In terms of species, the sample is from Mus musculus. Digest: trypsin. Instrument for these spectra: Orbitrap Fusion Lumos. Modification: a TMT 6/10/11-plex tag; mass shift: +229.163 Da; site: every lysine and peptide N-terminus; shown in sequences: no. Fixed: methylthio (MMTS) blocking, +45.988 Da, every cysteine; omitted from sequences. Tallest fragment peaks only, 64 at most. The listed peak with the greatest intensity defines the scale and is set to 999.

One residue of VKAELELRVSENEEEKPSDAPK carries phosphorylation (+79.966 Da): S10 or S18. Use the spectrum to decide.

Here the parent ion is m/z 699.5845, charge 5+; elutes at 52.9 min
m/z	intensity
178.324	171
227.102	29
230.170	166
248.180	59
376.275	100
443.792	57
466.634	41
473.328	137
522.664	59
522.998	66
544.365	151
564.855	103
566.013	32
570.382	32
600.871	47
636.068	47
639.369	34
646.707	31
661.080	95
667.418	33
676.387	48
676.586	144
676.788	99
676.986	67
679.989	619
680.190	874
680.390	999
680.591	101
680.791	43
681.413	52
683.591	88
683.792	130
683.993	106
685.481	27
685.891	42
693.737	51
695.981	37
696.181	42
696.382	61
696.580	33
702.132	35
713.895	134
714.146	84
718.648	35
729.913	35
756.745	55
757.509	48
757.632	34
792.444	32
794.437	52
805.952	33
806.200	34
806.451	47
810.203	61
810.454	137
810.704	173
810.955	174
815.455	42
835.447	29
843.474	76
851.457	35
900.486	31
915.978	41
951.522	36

y7++ at 600.871, y10++ at 794.437 and y6+ at 843.474: consistent with S10, not with S18. S10 carries the modification: VKAELELRVS[Phospho]ENEEEKPSDAPK.

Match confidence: 99%
Fragment matches:
230.170	tag ion
376.275	y1+
443.792	b4++
466.634	b8+++
473.328	y2+
544.365	y3+
564.855	b6++
600.871	y7++
679.989	precursor-H3PO4^5
680.190	precursor-H3PO4^5 isotope
680.390	precursor-H3PO4^5 2nd isotope
680.591	precursor-H3PO4^5 3rd isotope
695.981	precursor-H2O^5
696.181	precursor-NH3^5
696.382	precursor-NH3^5 isotope
696.580	precursor-NH3^5 2nd isotope
729.913	y9++
794.437	y10++
843.474	y6+
851.457	y11++
915.978	y12++